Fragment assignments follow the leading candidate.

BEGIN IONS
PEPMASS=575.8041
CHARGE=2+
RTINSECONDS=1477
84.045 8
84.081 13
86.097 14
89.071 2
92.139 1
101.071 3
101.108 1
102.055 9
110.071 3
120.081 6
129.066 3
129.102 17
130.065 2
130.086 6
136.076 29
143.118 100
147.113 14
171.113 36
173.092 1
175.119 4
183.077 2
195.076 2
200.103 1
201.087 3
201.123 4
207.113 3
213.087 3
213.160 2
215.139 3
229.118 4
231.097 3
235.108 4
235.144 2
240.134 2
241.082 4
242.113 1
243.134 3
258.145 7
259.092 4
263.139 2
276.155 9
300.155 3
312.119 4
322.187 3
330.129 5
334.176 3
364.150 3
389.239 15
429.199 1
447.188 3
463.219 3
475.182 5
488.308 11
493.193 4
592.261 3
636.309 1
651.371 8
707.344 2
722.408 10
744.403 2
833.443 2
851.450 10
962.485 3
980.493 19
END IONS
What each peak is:
* 84.045 = immonium E-H2O
* 84.081 = immonium K-NH3
* 86.097 = immonium L/I
* 101.108 = immonium K
* 102.055 = immonium E
* 129.102 = y1-H2O
* 130.086 = y1-NH3
* 136.076 = immonium Y
* 143.118 = a2
* 147.113 = y1
* 171.113 = b2
* 173.092 = int(EA-CO)
* 183.077 = int(EA-H2O)
* 201.087 = int(EA)
* 201.123 = int(VE-CO)
* 207.113 = int(AY-CO)
* 213.160 = int(VL)
* 215.139 = int(LE-CO)
* 229.118 = int(VE)
* 231.097 = int(EE-CO)
* 235.108 = int(AY)
* 235.144 = int(YV-CO)
* 241.082 = int(EE-H2O)
* 243.134 = int(LE)
* 258.145 = y2-H2O
* 259.092 = int(EE)
* 263.139 = int(YV)
* 276.155 = y2
* 300.155 = b3
* 312.119 = int(EEA-H2O)
* 330.129 = int(EEA)
* 334.176 = int(AYV)
* 364.150 = int(EAY)
* 389.239 = y3
* 429.199 = b4
* 463.219 = int(EAYV)
* 488.308 = y4
* 493.193 = int(EEAY)
* 651.371 = y5
* 722.408 = y6
* 833.443 = y7-H2O
* 851.450 = y7
* 962.485 = y8-H2O
* 980.493 = y8
Top candidate: AVEEAYVLEK
Certainty: 99%
Elemental formula: C52H83N11O18 | Theoretical neutral mass: 1149.5918 Da | Error: +1.6 ppm | Bonds covered: 8 of 9 | Protein: 2-isopropylmalate synthase (leuA, A3DF94) | Location: 385-394 | Organism: Acetivibrio thermocellus | Measured neutral mass: 1149.594 Da | Residues the ladder does not order: A1-V2

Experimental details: Experimental condition: organism: SEM1b microbial consortium (Ruminiclostridium thermocellum, Coprothermobacter proteolyticus, Methanothermobacter thermautotrophicus and others); material: cells from culture; medium: spruce cellulose medium; time: 23 h. The protein sample was treated with trypsin for digestion. Recorded with HCD fragmentation (instrument: Q Exactive).